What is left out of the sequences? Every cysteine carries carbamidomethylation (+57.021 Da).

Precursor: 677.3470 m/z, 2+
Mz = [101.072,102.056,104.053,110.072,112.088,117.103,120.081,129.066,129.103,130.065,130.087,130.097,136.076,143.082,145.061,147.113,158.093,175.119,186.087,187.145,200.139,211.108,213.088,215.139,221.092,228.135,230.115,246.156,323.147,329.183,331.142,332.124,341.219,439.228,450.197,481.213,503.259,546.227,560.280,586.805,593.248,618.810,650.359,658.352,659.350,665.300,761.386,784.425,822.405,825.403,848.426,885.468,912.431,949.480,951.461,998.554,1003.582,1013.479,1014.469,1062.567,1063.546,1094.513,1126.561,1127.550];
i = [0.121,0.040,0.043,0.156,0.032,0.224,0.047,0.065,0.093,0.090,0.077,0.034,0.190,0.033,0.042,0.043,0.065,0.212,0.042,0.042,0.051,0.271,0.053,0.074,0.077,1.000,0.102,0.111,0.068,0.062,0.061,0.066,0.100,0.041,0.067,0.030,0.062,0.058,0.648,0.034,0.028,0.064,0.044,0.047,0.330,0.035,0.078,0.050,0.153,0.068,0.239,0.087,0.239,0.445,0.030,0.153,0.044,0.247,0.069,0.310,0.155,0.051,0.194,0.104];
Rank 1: VQLTSGM[+15.9949]SM[+15.9949]IVR
Confidence: 90%
Precursor mass error: +0.2 ppm
Share of listed intensity explained: 46%
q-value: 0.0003
Measured neutral mass: 1352.679 Da
Order not fixed by the main ion series: V1-Q2, G6-V11
Fragment matches: 101.072 immonium Q, 104.053 immonium M, 112.088 immonium R-NH3, 158.093 y1-NH3+, 175.119 y1+, 200.139 a2+, 211.108 b2-NH3+, 228.135 b2+, 341.219 b3+, 618.810 y11-H2O++, 825.403 y7+, 848.426 y8-CH4SO+, 912.431 y8+, 949.480 y9-CH4SO+, 1013.479 y9+, 1062.567 y10-CH4SO+, 1126.561 y10+

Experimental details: Species of origin: Enterobacter cloacae. Experimental condition: strain: ATCC 23355; material: cell lysate; extract: streptavidin enrichment of click-labelled proteins. The protease used was trypsin. Tandem mass spectra were obtained on Q Exactive Plus. Multiply charged fragments may be listed at their singly charged m/z, since the data were charge-deconvoluted.